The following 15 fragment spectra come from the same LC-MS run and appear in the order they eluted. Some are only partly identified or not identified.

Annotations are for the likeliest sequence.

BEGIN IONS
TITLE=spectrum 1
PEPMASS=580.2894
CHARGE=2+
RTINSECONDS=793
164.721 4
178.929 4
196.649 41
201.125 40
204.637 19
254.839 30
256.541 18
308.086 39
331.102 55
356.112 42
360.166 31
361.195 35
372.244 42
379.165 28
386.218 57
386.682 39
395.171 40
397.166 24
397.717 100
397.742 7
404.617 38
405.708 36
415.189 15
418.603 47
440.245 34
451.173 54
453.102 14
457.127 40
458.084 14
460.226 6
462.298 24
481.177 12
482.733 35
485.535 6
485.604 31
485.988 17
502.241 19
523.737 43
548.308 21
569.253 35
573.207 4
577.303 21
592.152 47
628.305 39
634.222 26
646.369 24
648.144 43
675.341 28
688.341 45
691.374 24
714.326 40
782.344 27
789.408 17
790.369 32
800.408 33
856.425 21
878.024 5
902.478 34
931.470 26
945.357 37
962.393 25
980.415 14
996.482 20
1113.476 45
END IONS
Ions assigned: none
Potential peptides: unassigned

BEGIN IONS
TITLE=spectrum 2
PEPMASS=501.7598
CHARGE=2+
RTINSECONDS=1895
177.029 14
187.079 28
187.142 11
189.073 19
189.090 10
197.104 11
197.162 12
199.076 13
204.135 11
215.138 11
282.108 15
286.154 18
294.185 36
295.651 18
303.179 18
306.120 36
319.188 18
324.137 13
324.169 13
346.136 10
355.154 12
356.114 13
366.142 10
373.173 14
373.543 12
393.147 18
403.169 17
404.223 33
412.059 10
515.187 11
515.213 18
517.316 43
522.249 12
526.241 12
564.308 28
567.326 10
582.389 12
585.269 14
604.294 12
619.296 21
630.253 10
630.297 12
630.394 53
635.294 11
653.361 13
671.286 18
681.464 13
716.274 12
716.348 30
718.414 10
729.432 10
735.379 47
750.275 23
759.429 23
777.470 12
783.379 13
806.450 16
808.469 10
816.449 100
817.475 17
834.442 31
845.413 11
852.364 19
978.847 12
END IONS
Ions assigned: none
Potential peptides: no reliable match

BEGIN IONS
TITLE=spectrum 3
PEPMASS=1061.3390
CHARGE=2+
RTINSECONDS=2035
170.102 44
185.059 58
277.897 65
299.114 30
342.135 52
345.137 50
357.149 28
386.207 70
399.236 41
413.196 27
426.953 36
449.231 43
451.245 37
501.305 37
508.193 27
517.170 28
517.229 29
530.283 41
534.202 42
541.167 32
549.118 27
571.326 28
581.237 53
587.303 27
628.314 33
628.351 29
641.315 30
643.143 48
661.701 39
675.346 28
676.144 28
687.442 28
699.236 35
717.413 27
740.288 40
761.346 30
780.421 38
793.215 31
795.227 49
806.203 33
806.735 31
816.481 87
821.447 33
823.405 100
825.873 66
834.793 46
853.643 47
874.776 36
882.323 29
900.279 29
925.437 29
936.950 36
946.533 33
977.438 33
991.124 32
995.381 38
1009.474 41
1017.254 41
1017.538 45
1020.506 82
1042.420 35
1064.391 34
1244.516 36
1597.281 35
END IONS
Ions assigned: none
Potential peptides: not identified

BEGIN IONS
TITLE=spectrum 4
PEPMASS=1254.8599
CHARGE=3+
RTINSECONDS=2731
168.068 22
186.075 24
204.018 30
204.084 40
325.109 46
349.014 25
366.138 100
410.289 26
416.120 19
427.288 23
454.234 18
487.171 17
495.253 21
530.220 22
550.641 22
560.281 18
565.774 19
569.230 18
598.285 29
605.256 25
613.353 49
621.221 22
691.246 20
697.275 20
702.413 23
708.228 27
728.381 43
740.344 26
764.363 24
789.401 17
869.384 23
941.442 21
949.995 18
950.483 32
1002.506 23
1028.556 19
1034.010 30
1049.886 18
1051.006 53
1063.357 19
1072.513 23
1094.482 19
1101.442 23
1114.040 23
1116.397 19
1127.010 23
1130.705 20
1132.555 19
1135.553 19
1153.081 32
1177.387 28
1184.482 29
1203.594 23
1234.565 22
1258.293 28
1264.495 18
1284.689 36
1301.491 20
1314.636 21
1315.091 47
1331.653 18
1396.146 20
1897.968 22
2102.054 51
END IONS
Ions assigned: none
Potential peptides: unidentified

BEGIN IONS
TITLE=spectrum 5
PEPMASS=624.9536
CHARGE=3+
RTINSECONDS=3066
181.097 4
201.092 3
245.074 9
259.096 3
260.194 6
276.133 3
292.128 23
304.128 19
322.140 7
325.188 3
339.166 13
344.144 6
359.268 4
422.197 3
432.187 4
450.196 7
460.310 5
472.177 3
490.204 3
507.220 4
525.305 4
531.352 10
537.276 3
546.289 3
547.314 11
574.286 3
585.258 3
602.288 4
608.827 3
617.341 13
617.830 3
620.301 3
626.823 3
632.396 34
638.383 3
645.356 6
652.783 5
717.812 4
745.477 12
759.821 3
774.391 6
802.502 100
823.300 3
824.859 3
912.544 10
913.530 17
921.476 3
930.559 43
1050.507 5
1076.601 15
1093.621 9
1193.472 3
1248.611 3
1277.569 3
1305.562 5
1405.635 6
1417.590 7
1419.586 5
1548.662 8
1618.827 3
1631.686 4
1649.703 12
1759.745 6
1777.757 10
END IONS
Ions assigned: none
Potential peptides: none found

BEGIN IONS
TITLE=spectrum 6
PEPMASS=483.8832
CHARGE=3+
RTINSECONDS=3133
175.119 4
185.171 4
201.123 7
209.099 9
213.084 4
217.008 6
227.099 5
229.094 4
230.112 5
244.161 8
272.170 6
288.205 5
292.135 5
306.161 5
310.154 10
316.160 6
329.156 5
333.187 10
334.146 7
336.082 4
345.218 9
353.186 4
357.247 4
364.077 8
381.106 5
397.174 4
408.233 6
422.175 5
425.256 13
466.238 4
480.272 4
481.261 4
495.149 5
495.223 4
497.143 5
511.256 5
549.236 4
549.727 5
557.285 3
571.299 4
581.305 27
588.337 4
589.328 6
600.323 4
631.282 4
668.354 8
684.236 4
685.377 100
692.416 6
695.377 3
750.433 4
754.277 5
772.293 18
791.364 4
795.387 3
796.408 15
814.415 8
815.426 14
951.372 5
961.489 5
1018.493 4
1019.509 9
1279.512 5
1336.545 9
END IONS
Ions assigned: none
Potential peptides: not identified

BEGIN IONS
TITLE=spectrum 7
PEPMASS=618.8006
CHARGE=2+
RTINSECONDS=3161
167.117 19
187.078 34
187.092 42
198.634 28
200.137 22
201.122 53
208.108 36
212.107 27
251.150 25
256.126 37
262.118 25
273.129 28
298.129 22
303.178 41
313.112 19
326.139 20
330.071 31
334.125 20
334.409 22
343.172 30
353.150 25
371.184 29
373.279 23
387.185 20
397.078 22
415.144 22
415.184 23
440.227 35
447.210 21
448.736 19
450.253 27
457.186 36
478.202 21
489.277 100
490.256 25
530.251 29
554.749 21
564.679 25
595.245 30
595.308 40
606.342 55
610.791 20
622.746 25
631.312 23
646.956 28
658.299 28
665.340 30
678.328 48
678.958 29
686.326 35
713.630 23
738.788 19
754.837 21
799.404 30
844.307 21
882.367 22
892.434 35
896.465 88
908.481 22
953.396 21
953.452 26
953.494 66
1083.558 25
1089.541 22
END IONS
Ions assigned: none
Potential peptides: no confident match

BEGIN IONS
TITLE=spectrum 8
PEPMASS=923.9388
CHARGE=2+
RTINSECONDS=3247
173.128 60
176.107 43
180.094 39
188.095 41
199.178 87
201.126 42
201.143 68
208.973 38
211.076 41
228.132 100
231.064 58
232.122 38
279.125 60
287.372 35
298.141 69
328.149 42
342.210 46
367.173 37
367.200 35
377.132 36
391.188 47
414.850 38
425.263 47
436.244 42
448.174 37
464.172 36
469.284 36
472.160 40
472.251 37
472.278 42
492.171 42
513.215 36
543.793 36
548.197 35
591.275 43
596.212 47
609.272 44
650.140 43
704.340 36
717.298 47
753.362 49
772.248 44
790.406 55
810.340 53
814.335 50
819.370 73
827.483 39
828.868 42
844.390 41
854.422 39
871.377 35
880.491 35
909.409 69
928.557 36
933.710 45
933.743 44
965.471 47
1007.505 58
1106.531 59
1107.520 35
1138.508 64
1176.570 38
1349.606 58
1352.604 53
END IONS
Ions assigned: none
Potential peptides: no reliable match

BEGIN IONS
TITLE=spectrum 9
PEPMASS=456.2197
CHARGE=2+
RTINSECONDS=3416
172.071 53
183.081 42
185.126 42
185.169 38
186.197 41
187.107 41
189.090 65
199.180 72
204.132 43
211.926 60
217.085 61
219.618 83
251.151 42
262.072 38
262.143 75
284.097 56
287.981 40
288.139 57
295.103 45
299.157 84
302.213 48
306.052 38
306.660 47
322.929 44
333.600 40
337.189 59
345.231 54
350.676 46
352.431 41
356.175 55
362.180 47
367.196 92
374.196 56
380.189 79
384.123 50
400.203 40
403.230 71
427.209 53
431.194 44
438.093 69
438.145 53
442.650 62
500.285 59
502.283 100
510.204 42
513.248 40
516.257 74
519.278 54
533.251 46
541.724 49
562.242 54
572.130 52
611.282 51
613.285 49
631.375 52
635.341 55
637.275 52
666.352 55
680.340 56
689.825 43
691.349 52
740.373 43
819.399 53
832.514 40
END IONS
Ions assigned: none
Potential peptides: not identified

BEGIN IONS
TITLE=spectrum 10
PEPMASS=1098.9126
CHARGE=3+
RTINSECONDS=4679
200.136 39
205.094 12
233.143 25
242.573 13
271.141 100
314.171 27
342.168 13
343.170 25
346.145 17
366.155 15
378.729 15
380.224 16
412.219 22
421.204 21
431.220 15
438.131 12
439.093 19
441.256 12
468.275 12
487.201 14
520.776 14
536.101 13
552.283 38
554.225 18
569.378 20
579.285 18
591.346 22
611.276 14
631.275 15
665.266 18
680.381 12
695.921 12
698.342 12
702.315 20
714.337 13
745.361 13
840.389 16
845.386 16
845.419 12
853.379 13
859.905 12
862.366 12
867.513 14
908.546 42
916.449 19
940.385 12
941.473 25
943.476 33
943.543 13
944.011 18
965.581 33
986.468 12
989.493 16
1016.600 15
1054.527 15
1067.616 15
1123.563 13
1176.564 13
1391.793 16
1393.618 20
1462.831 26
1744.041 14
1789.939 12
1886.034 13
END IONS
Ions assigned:
* 569.378 = y5
* 908.546 = y8
* 965.581 = y9
* 1886.034 = y18
* 271.141 = b3
* 989.493 = b11
* 552.283 = b7-NH3
* 745.361 = b15-NH3²⁺
* 421.204 = int. YEK
Potential peptides:
1. GVNIGGAGSYIYEKPPTEAPQVTGPIEVPVVR: tentative

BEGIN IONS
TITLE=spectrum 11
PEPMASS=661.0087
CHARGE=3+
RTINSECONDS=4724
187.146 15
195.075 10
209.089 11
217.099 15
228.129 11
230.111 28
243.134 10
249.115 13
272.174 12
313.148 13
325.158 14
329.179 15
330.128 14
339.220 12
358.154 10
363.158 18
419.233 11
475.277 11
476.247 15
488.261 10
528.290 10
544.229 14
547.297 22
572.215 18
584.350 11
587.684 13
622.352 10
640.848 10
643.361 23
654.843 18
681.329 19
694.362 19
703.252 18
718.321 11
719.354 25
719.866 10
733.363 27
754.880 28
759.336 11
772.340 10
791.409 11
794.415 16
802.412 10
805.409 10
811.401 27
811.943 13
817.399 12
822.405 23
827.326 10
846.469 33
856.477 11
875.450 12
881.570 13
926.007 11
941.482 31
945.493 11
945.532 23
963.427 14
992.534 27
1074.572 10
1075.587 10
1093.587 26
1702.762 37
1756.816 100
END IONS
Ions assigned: none
Potential peptides: no peptide assigned

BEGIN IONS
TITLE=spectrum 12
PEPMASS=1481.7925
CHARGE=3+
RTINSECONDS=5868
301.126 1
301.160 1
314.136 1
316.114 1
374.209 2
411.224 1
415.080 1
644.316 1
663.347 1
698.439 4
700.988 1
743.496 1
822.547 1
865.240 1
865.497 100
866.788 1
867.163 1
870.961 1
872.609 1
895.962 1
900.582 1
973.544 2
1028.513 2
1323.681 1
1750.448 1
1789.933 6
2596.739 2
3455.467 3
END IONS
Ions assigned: none
Potential peptides: unidentified

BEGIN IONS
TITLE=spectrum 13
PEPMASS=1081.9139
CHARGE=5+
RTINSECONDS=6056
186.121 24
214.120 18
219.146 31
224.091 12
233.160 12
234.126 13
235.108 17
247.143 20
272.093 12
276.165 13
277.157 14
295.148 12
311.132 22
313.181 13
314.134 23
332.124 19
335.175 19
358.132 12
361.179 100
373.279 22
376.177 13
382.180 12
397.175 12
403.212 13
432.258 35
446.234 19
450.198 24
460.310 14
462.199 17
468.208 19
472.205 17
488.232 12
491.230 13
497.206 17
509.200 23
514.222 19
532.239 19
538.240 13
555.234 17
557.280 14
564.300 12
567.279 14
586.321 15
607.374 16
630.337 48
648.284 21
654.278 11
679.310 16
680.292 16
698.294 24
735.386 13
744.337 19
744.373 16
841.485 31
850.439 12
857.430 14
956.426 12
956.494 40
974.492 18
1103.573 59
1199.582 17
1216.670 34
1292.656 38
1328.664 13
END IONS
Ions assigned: none
Potential peptides: no peptide assigned

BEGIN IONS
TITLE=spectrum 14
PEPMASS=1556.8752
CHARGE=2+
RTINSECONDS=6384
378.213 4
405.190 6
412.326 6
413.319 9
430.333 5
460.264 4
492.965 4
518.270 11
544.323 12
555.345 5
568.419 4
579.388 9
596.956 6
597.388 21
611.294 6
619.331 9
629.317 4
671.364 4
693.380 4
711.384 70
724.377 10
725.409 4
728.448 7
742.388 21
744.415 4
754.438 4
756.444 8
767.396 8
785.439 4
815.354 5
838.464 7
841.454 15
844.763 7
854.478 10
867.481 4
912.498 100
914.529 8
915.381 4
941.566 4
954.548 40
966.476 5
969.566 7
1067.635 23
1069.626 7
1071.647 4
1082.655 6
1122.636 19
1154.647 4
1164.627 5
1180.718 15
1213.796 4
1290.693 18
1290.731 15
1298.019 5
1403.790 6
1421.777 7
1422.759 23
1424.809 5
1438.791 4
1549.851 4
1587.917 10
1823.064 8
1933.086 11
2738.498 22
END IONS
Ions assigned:
* 619.331 = y5
* 912.498 = y8
* 1122.636 = y10
* 1290.731 = y12
* 1403.790 = y13
* 1587.917 = y15
* 1933.086 = y20
* 629.317 = b6
* 742.388 = b7
* 954.548 = b9
* 1067.635 = b10
* 1180.718 = b11
* 1438.791 = b15
* 1823.064 = b19
* 914.529 = y19-H2O²⁺
* 611.294 = b6-H2O
* 724.377 = b7-H2O
Potential peptides:
1. LTADDLLLVLISGGGSALLPAPIPPVTLEEK: fairly confident
Modified residues: none

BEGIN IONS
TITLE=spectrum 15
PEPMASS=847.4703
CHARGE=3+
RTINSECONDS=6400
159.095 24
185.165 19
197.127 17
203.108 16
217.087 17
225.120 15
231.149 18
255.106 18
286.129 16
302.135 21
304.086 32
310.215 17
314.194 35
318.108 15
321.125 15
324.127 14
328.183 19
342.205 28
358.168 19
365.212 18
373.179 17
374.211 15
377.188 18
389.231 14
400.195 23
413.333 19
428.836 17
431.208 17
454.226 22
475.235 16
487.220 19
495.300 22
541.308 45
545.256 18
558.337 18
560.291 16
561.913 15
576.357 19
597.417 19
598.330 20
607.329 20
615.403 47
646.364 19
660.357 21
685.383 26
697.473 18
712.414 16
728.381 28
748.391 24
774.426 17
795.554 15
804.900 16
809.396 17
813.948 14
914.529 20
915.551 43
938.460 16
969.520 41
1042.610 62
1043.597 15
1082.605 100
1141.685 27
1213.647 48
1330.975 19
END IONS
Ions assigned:
* 389.231 = y3
* 615.403 = y5
* 1042.610 = y9
* 1141.685 = y10
* 969.520 = b9
* 1082.605 = b10
* 1213.647 = b11
* 607.329 = b11²⁺
* 813.948 = b14²⁺
* 712.414 = y6-H2O
* 255.106 = b2-NH3
* 598.330 = b11-H2O²⁺
* 431.208 = int. LMW
Potential peptides:
1. DRLTVTSPVLMWVQALDLILEK: leaning

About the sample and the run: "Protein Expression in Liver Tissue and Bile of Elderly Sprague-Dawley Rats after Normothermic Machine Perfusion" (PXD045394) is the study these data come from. The sample was prepared from Rattus norvegicus. The sample: strain: Sprague-Dawley; material: liver tissue. Digestion protease: trypsin. MS/MS acquired on impact II.